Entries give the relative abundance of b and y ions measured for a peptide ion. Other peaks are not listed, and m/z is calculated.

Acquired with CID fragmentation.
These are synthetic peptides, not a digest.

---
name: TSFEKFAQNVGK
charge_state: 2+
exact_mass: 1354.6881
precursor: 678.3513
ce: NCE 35
x: [204.134,303.203,336.155,417.246,446.256,465.198,510.777,527.254,545.304,576.788,584.311,593.293,605.299,616.341,627.828,740.361,763.410,811.398,891.505,939.457,1020.547,1053.500,1152.568,1167.616,1209.590]
intensity: [10.3,10.3,3.4,13.8,10.3,20.7,10.3,13.8,24.1,10.3,62.1,13.8,24.1,62.1,17.2,20.7,100.0,20.7,41.4,24.1,31.0,13.8,24.1,6.9,17.2]
assignment: ["y2","y3","b3","y4","y8^2","b4","y9^2","b9^2","y5","b10^2","y10^2","b5","b11^2","y6","y11^2","b6","y7","b7","y8","b8","y9","b9","b10","y10","b11"]

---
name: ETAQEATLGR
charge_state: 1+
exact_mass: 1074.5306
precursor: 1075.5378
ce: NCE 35
x: [345.224,430.193,446.272,517.309,559.236,630.273,646.352,731.321,774.410,844.405,845.448,901.426,946.495]
intensity: [3.0,3.0,8.0,75.0,2.0,2.0,5.0,3.0,9.0,4.0,15.0,2.0,100.0]
assignment: ["y3","b4","y4","y5","b5","b6","y6","b7","y7","b8","y8","b9","y9"]

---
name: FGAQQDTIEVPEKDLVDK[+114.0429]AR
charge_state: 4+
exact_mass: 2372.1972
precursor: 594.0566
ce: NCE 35
x: [205.097,244.651,246.156,276.134,302.164,351.698,353.537,404.193,408.240,428.902,461.925,488.294,504.939,529.801,532.251,542.633,576.316,603.321,614.658,642.849,647.278,657.344,692.383,700.031,702.389,710.023,723.710,742.717,748.326,756.904,779.873,813.446,836.415,861.410,863.970,885.949,930.500,943.463,990.453,1089.521]
intensity: [1.0,1.0,2.0,1.0,3.0,4.0,1.0,3.0,6.0,28.0,15.0,8.0,2.0,2.0,4.0,7.0,4.0,22.0,2.0,100.0,4.0,3.0,17.0,15.0,4.0,3.0,3.0,5.0,23.0,32.0,9.0,7.0,17.0,6.0,2.0,1.0,1.0,2.0,19.0,3.0]
assignment: ["b2","y3^2","y2","b3","y4^2","y5^2","y8^3","b4","y6^2","y10^3","y11^3","y3","y12^3","y8^2","b5","y13^3","y14^3","y4","y15^3","y10^2","b6","y16^3","y11^2","y17^3","y5","b18^3","y18^3","y19^3","b7","y12^2","b14^2","y13^2","b15^2","b8","y14^2","b16^2","y7","b17^2","b9","b10"]